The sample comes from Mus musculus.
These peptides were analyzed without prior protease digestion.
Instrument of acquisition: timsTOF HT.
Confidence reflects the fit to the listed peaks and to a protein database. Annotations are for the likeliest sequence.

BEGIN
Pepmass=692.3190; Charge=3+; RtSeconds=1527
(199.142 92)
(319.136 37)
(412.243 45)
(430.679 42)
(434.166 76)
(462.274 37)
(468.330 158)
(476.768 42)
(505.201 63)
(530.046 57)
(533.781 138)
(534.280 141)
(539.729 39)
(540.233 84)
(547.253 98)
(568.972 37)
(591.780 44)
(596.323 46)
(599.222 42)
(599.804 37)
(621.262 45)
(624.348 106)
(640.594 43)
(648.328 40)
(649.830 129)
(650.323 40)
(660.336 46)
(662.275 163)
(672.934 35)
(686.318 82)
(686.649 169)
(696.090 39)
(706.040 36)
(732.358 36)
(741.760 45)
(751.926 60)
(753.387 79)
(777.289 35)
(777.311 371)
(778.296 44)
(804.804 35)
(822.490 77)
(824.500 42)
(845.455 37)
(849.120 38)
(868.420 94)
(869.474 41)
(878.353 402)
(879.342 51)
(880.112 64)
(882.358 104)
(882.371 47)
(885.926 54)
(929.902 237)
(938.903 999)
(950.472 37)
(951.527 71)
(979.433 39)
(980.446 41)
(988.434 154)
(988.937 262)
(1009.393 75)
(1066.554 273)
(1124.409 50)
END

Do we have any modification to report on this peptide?
No modification to report.

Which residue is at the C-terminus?
Tyrosine, i.e. Y.

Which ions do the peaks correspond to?
319.136 = y2 +HY; 434.166 = y3 +D; 547.253 = y4 +L; 662.275 = y5 +D; 777.311 = y6 +D; 878.353 = y7 +T; 1009.393 = y8 +M; 505.201 = y8++; 1124.409 = y9 +D; 882.358 = y14++; 938.903 = y15++ +I; 988.434 = y16++ +V; 199.142 = b2 +VV; 468.330 = b4 +IR; 822.490 = b7 +PQE; 951.527 = b8 +E; 1066.554 = b9 +D; 533.781 = b9++; 649.830 = b11++ +MT; 430.679 = y7-H2O++; 929.902 = y15-H2O++; 979.433 = y16-H2O++; 686.318 = precursor-H2O+++; 686.649 = precursor-NH3+++; 534.280 = b9++ isotope; 988.937 = y16++ isotope

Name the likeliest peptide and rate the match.
VVIRPQEEDMTDDLDHY
Estimated probability: 99%
Not ruled out: none

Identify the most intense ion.
Identity of m/z 938.903: y15++ - the last 15 residues (IRPQEEDMTDDLDHY), charge 2+.

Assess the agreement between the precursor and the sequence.
Computed m/z 692.3177, giving +1.8 ppm error.

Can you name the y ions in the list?
y2, y3, y4, y5, y6, y7, y8, y9, y14, y15 and y16.

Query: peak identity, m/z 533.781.
The annotation at m/z 533.781 is b9++, which stands for the first 9 residues (VVIRPQEED), charge 2+.